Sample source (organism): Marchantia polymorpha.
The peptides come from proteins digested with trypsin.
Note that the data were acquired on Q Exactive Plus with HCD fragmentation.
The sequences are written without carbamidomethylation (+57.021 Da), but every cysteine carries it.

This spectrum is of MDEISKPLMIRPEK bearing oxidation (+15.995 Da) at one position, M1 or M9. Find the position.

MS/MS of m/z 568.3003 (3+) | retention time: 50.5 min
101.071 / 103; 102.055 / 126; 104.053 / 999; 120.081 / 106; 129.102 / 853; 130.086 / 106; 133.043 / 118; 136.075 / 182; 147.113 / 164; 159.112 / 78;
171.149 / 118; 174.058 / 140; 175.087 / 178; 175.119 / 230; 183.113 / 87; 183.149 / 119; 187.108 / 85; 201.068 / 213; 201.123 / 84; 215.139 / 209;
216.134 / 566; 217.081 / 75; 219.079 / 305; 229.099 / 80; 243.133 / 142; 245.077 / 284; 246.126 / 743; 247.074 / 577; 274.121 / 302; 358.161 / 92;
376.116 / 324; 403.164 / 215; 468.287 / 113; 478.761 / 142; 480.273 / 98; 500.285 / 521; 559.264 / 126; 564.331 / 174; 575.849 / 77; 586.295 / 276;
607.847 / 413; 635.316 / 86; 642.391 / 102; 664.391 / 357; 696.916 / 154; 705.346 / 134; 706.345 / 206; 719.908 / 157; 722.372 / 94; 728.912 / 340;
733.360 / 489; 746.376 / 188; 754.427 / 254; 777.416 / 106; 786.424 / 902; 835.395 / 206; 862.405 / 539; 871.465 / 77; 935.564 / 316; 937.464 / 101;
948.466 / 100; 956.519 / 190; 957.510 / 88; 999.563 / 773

Localized to M9: MDEISKPLM[Oxidation]IRPEK. ion(s): b2+ at 247.074, y13++ at 786.424 and y8+ at 999.563 | fits: M9 | does not fit: M1.

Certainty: 99%
Peak assignments: 147.113 -> y1+ | 187.108 -> y3++ | 642.391 -> y5+ | 999.563 -> y8+ | 500.285 -> y8++ | 564.331 -> y9++ | 607.847 -> y10++ | 664.391 -> y11++ | 728.912 -> y12++ | 786.424 -> y13++ | 247.074 -> b2+ | 376.116 -> b3+ | 129.102 -> y1-H2O+ | 130.086 -> y1-NH3+ | 935.564 -> y8-CH4SO+ | 468.287 -> y8-CH4SO++ | 575.849 -> y10-CH4SO++ | 696.916 -> y12-CH4SO++ | 719.908 -> y12-H2O++ | 754.427 -> y13-CH4SO++ | 777.416 -> y13-H2O++ | 219.079 -> a2+ | 183.113 -> internal IS-H2O | 201.123 -> internal IS | 215.139 -> internal EI-CO | 216.134 -> internal SK | 217.081 -> internal DE-CO | 243.133 -> internal EI | 245.077 -> internal DE | 358.161 -> internal DEI | 102.055 -> E immonium | 104.053 -> M immonium